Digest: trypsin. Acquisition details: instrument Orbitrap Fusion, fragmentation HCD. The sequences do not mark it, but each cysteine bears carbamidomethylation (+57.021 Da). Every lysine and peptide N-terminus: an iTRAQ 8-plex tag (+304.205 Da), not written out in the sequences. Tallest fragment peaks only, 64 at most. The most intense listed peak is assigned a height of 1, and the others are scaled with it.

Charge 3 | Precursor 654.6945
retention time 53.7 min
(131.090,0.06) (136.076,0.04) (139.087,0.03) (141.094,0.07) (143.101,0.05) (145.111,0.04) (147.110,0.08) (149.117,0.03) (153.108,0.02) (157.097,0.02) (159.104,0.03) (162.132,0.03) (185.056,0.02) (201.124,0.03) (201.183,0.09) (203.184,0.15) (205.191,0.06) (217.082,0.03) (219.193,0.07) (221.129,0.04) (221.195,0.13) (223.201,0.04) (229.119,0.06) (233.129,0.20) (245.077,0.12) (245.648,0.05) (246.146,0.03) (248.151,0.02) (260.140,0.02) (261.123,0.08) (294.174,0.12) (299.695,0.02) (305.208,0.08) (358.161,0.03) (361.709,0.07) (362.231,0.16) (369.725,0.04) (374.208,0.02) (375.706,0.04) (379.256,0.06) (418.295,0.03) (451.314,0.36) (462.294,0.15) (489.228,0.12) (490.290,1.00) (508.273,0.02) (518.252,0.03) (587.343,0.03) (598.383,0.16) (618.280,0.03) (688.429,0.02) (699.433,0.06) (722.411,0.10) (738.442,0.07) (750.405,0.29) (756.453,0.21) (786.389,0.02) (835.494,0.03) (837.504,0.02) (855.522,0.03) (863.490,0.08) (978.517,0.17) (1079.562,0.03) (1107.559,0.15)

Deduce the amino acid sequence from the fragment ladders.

The neutral mass of the precursor (m/z 654.6945, 3+) is 1961.062 Da.

The y series goes from the C-terminus, and its starting value is water plus a proton (19.018):
y1 451.314: +432.296 = K(+304.21)
y2 598.383: +147.069 = F
y3 699.433: +101.050 = T
y4 756.453: +57.020 = G
y5 855.522: +99.069 = V
Taking the last y ion from MH+ leaves 1106.55 = a gap (residues unknown)

b ladder as read from the N-terminus, with a proton (1.007) as the base:
b1 362.231: +361.224 = G with the terminal +304.21
b2 490.290: +128.059 = Q
b3 587.343: +97.053 = P
b4 750.405: +163.062 = Y
b5 863.490: +113.085 = L/I
b6 978.517: +115.027 = D
b7 1107.559: +129.042 = E

Peptide: GQPYIDEVGTFK | calculated mass: 1961.072 Da. The mass differences alone cannot distinguish L from I.

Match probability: 99%
Assigned peaks: y1 (451.314) | y2 (598.383) | y2(2+) (299.695) | y3 (699.433) | y4 (756.453) | y5 (855.522) | b1 (362.231) | b2 (490.290) | b3 (587.343) | b4 (750.405) | b5 (863.490) | b6 (978.517) | b7 (1107.559) | y4-H2O (738.442) | y4-H2O(2+) (369.725) | y5-H2O (837.504) | a2 (462.294) | a4 (722.411) | a5 (835.494) | a7 (1079.562) | internal VG (157.097) | internal ID-CO (201.124) | internal DE-CO (217.082) | internal ID (229.119) | internal PY-CO (233.129) | internal DE (245.077) | internal PY (261.123) | internal IDE (358.161) | internal PYI (374.208) | imm(Y) (136.076)